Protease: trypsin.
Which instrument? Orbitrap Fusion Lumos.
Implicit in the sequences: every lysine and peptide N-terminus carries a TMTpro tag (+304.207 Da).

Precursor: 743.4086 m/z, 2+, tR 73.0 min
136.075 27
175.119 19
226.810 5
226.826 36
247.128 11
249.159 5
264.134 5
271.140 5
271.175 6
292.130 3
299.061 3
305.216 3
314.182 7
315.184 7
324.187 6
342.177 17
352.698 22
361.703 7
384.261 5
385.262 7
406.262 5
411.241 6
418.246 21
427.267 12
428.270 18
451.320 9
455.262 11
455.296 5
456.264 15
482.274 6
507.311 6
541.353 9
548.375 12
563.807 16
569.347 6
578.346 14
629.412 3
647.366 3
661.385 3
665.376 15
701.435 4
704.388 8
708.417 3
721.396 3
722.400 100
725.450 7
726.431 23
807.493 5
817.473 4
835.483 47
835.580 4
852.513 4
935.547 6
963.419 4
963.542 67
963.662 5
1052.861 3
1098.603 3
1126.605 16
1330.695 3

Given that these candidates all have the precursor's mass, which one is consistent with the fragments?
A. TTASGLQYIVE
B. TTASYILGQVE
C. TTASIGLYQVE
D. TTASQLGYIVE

A

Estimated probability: 99%
Explained peaks: 136.075 = Y immonium; 247.128 = y2; 264.134 = int(QY-CO); 292.130 = int(QY); 305.216 = intact tag; 406.262 = b1; 507.311 = b2; 578.346 = b3; 647.366 = b4-H2O; 665.376 = b4; 704.388 = b5-H2O; 722.400 = b5; 807.493 = a6; 817.473 = b6-H2O; 835.483 = b6; 935.547 = a7; 963.542 = b7; 1098.603 = a8; 1126.605 = b8